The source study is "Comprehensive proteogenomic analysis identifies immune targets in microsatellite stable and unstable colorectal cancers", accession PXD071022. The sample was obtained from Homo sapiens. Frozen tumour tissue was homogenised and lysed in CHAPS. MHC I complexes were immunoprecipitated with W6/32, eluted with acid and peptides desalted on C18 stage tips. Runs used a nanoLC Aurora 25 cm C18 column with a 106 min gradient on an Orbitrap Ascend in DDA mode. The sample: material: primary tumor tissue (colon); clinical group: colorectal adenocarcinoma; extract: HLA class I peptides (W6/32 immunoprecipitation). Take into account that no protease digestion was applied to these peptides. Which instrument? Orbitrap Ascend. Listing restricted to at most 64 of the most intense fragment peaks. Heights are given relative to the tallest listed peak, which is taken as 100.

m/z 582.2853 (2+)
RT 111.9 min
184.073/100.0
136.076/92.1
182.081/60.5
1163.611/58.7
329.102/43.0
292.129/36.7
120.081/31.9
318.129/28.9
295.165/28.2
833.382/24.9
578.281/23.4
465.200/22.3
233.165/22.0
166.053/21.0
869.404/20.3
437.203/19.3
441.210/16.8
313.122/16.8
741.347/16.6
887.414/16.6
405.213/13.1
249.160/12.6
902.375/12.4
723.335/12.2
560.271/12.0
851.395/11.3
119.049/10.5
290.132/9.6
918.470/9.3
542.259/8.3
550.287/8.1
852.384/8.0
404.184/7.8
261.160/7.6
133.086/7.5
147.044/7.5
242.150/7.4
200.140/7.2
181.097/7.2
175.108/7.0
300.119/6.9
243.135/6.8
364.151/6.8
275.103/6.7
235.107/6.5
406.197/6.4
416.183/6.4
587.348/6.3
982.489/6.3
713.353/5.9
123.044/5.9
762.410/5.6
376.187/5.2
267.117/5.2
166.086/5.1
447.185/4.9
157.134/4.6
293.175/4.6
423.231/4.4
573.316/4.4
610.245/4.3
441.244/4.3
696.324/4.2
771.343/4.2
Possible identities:
1. TTDFIYQLY (almost certain, 99%)
Precursor mass error: +1.2 ppm
Explained intensity: 53%
Cleavages seen: 6 of 8
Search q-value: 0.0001
Neutral mass: 1162.556 Da
Stretches of unproven order: T1-D3
Ions assigned: imm. F (120.08), imm. Y (136.08), a2 (175.11), y1 (182.08), FI-CO internal (233.17), QL internal (242.15), FI internal (261.16), a3 (290.13), YQ internal (292.13), y2 (295.17), b3-H2O (300.12), b3 (318.13), TDF internal (364.15), DFI internal (376.19), y3-H2O (405.21), y3-NH3 (406.20), a4 (437.20), b4-H2O (447.19), b4 (465.20), a5 (550.29), b5-H2O (560.27), b5 (578.28), a6 (713.35), b6-H2O (723.34), b6 (741.35), b7-H2O (851.40), b7-NH3 (852.38), b7 (869.40), b8 (982.49)